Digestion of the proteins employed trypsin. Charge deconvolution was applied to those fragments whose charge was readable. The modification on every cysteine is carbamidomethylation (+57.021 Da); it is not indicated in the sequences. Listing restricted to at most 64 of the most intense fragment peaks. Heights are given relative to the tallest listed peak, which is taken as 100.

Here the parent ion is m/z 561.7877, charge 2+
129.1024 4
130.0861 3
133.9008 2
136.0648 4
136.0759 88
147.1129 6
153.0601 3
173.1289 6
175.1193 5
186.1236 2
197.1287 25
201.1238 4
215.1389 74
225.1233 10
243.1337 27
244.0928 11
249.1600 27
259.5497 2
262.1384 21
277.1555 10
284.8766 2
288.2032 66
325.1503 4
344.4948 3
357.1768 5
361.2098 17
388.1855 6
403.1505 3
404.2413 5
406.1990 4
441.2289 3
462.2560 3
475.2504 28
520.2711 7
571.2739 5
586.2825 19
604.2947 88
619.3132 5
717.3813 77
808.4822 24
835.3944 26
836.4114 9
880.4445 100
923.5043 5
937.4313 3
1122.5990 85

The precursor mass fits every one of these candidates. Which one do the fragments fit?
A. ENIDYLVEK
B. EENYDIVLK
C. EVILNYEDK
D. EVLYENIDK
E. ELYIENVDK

Answer: E

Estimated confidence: 0.99
Interpreted peaks: y7 = 880.4445 | immonium Y = 136.0759 | y5 = 604.2947 | y6 = 717.3813 | a2 = 215.1389 | y4 = 475.2504 | b2 = 243.1337 | LY-CO internal = 249.1600 | y2 = 262.1384 | y5-H2O = 586.2825 | y3 = 361.2098 | EN internal = 244.0928 | LY internal = 277.1555 | b2-H2O = 225.1233 | y1 = 147.1129 | b3-H2O = 388.1855 | IEN internal = 357.1768 | y1-H2O = 129.1024 | b3 = 406.1990 | y1-NH3 = 130.0861